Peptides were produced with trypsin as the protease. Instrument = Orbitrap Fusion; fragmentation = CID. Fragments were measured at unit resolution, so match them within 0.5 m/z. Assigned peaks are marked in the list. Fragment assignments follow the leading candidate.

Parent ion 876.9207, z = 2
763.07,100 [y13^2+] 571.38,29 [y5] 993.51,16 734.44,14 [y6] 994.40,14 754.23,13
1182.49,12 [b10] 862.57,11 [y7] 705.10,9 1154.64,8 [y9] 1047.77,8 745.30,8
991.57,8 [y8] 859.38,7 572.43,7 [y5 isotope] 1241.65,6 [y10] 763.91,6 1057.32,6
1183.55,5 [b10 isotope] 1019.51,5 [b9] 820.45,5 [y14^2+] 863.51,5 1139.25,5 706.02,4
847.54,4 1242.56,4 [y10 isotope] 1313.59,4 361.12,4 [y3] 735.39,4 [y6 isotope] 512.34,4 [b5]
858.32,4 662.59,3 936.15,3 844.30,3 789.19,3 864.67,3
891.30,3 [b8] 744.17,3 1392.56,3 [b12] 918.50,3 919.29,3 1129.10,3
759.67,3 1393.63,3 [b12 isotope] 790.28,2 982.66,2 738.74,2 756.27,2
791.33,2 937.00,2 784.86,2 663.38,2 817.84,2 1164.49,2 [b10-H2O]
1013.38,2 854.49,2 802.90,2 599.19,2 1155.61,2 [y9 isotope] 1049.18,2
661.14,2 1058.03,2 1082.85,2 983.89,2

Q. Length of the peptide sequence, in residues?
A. It has 15 residues.

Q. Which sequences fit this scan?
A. IDPDASYEQYPIGER - 0.99

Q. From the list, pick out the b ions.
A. b5, b8, b9, b10 and b12.